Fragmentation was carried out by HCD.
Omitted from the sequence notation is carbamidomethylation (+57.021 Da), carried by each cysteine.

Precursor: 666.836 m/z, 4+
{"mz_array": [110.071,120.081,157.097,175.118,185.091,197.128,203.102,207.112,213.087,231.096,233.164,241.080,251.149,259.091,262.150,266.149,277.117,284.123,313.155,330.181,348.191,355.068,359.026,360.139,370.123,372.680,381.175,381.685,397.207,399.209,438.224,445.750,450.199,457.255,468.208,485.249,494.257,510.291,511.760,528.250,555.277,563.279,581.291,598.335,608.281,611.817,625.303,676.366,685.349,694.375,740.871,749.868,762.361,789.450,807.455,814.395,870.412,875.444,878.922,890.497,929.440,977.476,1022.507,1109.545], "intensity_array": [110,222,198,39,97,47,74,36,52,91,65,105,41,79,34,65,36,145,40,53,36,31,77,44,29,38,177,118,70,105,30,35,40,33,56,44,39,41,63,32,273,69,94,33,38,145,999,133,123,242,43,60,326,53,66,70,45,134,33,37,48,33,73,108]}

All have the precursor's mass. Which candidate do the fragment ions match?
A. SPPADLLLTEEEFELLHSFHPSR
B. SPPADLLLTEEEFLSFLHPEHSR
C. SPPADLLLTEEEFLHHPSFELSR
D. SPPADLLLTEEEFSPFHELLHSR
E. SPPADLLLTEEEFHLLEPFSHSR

B
Tally of matched b and y ions: 13 for A, 25 for B, 15 for C, 14 for D and 14 for E.

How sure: 0.99
Assigned peaks: 110.07 is Imm-H; 120.08 is Imm-F; 157.10 is a(2); 175.12 is y(1); 185.09 is b(2); 203.10 is TE-CO internal; 213.09 is TE-H2O internal; 231.10 is TE internal; 241.08 is EE-H2O internal; 251.15 is LH internal; 259.09 is EE internal; 262.15 is y(2); 266.15 is PPA internal; 277.12 is EF internal; 284.12 is PAD internal; 313.16 is y(5)^2; 330.18 is FLS-H2O internal; 348.19 is FLS internal; 360.14 is TEE internal; 372.68 is y(6)-H2O^2; 381.18 is PPAD internal; 381.69 is y(6)^2; 397.21 is PADL internal; 399.21 is y(3); 438.22 is y(7)^2; 450.20 is b(5)-H2O; 468.21 is b(5); 485.25 is SFLH internal; 494.26 is PPADL internal; 510.29 is PADLL internal; 511.76 is y(8)^2; 528.25 is y(4); 555.28 is y(9)^2; 563.28 is b(6)-H2O; 581.29 is b(6); 608.28 is y(5)-NH3; 611.82 is y(10)^2; 625.30 is y(5); 676.37 is b(7)-H2O; 685.35 is y(11)^2; 694.38 is b(7); 740.87 is y(12)-H2O^2; 749.87 is y(12)^2; 762.36 is y(6); 789.45 is b(8)-H2O; 807.46 is b(8); 814.40 is y(13)^2; 875.44 is y(7); 878.92 is y(14)^2; 890.50 is b(9)-H2O; 929.44 is y(15)^2; 977.48 is y(16)-NH3^2; 1022.51 is y(8); 1109.55 is y(9)